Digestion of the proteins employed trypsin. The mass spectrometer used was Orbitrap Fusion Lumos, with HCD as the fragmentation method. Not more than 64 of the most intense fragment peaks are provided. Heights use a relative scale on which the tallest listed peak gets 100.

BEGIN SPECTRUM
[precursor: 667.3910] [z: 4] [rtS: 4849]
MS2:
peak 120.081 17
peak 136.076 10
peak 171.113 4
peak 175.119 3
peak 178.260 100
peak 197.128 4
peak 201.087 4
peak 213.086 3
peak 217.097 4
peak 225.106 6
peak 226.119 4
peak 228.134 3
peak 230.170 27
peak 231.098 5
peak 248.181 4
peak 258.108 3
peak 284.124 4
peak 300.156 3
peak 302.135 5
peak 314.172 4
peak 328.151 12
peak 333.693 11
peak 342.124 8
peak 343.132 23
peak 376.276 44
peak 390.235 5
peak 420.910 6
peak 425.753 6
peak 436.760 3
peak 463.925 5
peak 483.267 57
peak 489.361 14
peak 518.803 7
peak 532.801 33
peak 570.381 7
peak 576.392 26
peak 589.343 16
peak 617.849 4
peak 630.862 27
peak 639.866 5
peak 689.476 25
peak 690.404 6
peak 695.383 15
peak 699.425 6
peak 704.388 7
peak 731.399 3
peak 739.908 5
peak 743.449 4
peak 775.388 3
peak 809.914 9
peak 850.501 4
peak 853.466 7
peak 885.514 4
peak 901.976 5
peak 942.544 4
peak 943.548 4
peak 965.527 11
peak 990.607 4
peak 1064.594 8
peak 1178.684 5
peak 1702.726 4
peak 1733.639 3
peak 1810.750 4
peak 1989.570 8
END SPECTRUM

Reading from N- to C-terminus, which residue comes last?
Lysine, written K.

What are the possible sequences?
{"(tmt)-VHAELADVLTEAVVDSVLSIK(tmt)": 0.99}

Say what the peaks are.
171.113 = internal AV | 201.087 = internal AE | 213.086 = internal TE-18 | 230.170 = cleaved tag | 231.098 = internal TE | 284.124 = internal TEA-18 | 300.156 = internal LAD | 302.135 = internal TEA | 314.172 = internal AEL | 333.693 = b4^2+ | 376.276 = y1 | 390.235 = b5^2+ | 425.753 = b6^2+ | 483.267 = b7^2+ | 489.361 = y2 | 532.801 = b8^2+ | 576.392 = y3 | 589.343 = b9^2+ | 630.862 = b10-18^2+ | 639.866 = b10^2+ | 689.476 = y4 | 695.383 = b11-18^2+ | 704.388 = b11^2+ | 739.908 = b12^2+ | 850.501 = b6 | 965.527 = b7 | 990.607 = y7 | 1064.594 = b8

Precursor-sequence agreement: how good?
m/z (calc) = 667.3900; error = +1.5 ppm.